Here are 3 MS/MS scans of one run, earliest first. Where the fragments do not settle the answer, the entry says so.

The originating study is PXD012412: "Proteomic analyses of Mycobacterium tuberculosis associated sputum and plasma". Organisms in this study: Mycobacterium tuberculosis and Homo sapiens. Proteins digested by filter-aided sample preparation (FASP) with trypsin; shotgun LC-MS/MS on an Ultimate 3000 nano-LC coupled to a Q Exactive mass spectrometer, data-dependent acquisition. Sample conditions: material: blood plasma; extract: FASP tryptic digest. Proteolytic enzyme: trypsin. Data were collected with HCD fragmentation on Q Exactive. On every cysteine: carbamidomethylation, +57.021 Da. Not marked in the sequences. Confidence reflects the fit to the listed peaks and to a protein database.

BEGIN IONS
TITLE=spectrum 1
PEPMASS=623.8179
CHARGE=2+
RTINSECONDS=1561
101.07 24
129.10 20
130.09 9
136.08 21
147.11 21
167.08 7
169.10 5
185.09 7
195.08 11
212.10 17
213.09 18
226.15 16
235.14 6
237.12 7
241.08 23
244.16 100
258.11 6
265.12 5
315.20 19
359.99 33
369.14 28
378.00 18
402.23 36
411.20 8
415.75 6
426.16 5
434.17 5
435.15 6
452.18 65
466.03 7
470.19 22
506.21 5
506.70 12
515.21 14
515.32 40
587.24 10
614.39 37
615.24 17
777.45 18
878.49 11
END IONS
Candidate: not identified

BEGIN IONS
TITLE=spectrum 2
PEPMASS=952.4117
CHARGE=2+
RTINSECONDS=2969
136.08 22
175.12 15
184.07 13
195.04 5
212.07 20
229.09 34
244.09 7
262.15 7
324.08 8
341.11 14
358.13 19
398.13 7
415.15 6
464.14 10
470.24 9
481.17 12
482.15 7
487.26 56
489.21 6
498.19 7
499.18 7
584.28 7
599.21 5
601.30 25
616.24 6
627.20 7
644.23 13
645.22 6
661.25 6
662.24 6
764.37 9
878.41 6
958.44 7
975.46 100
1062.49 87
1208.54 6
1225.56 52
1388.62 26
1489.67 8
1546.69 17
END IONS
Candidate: NNEGTYYSPNYNPQSR 0.99
PTMs: none; Molecular formula: C81H114N24O30; Error: -2.3 ppm; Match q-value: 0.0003; From protein: Ceruloplasmin (CP, P00450); Protein's organism: Homo sapiens; Order not shown by the fragments: P13-Q14
Assigned peaks: immonium Y at 136.08, y1 at 175.12, b2-NH3 at 212.07, b2 at 229.09, internal NE at 244.09, y2 at 262.15, b3-NH3 at 341.11, b3 at 358.13, b4-NH3 at 398.13, b4 at 415.15, y4-NH3 at 470.24, y4 at 487.26, internal PNYN at 489.21, b5-H2O at 498.19, b5-NH3 at 499.18, y5-NH3 at 584.28, y5 at 601.30, b6-H2O at 661.25, b6-NH3 at 662.24, y6 at 764.37, y7 at 878.41, y8-NH3 at 958.44, y8 at 975.46, y9 at 1062.49, y10-NH3 at 1208.54, y10 at 1225.56, y11 at 1388.62, y12 at 1489.67, y13 at 1546.69

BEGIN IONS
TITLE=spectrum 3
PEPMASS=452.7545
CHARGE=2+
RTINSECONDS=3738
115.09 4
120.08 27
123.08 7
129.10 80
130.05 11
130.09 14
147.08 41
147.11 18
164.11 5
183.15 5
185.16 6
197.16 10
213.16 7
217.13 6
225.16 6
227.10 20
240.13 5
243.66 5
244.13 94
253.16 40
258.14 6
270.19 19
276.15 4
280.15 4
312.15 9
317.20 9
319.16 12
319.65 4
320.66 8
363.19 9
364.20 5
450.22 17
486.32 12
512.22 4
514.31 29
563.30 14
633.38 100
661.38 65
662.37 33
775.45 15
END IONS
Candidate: no peptide assigned
Part of the spectrum fits: KLVLSSEK, 2+, precursor 452.28. Ions: y1 at 147.11, y2 at 276.15, y3 at 363.19, y4 at 450.22, y5 at 563.30, y6 at 662.37, y7 at 775.45